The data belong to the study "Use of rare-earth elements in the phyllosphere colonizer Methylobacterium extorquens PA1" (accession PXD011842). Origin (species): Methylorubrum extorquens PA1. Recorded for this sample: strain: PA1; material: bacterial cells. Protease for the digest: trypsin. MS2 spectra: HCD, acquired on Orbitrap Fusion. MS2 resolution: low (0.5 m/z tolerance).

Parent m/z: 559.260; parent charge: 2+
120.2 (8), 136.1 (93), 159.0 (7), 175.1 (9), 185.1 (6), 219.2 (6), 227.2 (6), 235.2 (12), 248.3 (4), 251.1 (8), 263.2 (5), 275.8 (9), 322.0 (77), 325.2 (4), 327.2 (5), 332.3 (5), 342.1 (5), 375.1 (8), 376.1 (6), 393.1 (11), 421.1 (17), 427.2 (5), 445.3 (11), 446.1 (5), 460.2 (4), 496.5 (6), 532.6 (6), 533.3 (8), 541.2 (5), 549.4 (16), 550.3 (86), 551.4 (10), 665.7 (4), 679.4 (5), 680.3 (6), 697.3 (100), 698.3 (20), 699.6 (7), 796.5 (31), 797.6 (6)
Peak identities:
  120.2 immonium F
  136.1 immonium Y
  159.0 b1
  175.1 y1
  275.8 y4++
  322.0 b2 or y2
  393.1 a3
  421.1 b3
  533.3 y4-NH3
  679.4 y5-H2O
  680.3 y5-NH3
  697.3 y5
  698.3 y5 iso1
  796.5 y6
  797.6 y6 iso1
Peptide candidates:
1. [Carbamyl]-DYVFPMFR [fairly high]
Intensity explained: 62%
Bond coverage: 5 of 7
Order not shown by the fragments: P5-F7